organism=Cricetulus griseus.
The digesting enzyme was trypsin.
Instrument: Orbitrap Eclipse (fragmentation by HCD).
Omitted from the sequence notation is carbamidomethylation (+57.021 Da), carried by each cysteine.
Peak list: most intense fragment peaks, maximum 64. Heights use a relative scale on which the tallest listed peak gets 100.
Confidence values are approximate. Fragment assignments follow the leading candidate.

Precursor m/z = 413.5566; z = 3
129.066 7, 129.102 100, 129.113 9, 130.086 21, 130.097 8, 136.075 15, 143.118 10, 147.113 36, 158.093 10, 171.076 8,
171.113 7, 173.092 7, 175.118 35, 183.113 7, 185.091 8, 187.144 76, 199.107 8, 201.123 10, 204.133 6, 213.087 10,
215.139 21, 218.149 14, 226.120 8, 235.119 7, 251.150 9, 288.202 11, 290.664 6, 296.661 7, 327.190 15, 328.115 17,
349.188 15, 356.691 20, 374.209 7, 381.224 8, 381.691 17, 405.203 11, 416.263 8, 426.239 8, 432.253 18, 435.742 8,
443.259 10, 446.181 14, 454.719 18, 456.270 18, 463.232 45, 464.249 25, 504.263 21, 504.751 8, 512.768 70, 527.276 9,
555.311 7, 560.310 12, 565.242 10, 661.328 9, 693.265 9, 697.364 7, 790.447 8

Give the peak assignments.
y1 +R 175.118
y2 +I 288.202
y4 +SG 432.253
y5 +Q 560.310
y6 +H 697.364
y6++ 349.188
y9++ +GGN 463.232
y10++ +V 512.768
b2 +TL 215.139
y1-NH3 158.093
y9-NH3++ 454.719
y10-NH3++ 504.263
a2 187.144
immonium R 129.113

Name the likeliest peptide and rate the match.
TLVGGNHQSGIR
Match confidence: firm
Other contenders: none found

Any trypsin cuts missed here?
No.

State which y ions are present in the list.
y1, y2, y4, y5, y6, y9 and y10.